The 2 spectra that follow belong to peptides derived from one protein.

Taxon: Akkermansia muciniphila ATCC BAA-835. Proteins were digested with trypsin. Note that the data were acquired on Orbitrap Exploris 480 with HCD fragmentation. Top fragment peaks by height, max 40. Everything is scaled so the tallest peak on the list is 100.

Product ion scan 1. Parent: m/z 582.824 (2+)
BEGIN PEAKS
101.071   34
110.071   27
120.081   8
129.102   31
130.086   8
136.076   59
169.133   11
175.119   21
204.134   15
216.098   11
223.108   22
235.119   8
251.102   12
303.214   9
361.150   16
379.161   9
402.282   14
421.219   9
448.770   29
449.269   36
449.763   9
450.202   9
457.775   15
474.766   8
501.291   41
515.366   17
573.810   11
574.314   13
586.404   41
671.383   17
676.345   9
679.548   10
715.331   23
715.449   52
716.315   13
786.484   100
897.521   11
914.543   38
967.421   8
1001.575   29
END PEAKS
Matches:
  YSQAEALVKR (confidence 0.99)
What each peak is: [(175.119, "y1"), (303.214, "y2"), (402.282, "y3"), (515.366, "y4"), (586.404, "y5"), (715.449, "y6"), (786.484, "y7"), (914.543, "y8"), (457.775, "y8^2+"), (1001.575, "y9"), (501.291, "y9^2+"), (251.102, "b2"), (379.161, "b3"), (450.202, "b4"), (897.521, "y8-NH3"), (448.770, "y8-H2O^2+"), (361.150, "b3-H2O"), (223.108, "a2"), (574.314, "parent-NH3^2+"), (216.098, "internal SQ"), (101.071, "immonium Q"), (136.076, "immonium Y")]

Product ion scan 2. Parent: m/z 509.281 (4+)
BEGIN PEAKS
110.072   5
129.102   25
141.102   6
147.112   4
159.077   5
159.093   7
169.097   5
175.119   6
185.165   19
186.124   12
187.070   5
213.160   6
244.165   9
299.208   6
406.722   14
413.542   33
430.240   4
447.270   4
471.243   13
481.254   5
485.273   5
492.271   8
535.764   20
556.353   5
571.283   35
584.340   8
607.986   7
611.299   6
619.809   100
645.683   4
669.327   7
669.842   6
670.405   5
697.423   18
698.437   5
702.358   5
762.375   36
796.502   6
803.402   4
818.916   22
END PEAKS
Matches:
  VLGKIGEVPAEEPERPASR (confidence 0.99)
What each peak is: [(175.119, "y1"), (430.240, "y4"), (406.722, "y7^2+"), (471.243, "y8^2+"), (535.764, "y9^2+"), (571.283, "y10^2+"), (619.809, "y11^2+"), (413.542, "y11^3+"), (762.375, "y14^2+"), (818.916, "y15^2+"), (607.986, "y17^3+"), (645.683, "y18^3+"), (213.160, "b2"), (697.423, "b7"), (611.299, "y11-NH3^2+"), (185.165, "a2"), (141.102, "internal PA-CO"), (159.077, "internal AS"), (169.097, "internal PA"), (186.124, "internal GK"), (187.070, "internal GE"), (299.208, "internal LGK")]

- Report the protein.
  Uncharacterized protein (Amuc_1717, B2UMH9).

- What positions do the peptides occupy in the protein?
  YSQAEALVKR (379-388), VLGKIGEVPAEEPERPASR (508-526).

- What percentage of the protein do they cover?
  The covered part amounts to 29 of 530 residues (5%).